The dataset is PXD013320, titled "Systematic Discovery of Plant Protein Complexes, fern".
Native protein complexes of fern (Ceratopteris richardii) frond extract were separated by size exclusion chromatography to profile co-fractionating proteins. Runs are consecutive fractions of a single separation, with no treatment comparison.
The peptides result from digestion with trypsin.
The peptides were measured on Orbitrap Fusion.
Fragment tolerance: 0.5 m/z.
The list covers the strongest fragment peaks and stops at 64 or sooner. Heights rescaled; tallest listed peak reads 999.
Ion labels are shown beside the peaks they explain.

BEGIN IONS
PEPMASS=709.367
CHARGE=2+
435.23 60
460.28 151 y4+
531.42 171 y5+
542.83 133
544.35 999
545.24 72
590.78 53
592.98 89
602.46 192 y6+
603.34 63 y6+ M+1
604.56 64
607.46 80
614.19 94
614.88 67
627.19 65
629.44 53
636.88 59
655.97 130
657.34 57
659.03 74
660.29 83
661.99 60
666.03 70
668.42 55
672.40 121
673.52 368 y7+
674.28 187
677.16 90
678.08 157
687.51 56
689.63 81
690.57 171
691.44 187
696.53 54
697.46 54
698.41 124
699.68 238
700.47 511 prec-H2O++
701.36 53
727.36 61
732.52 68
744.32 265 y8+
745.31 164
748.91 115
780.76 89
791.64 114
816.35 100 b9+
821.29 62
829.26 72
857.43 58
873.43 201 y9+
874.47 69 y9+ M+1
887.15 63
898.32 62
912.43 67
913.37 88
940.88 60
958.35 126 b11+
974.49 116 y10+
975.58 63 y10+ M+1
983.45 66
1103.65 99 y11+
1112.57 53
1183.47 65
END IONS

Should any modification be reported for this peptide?
No, none.

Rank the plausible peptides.
VSGAETEAAAATIAR
How sure: very strong

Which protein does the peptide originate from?
Arginine biosynthesis bifunctional protein ArgJ, chloroplastic (KP509_10G004600, A0A8T2TSF4), residues 361 to 375.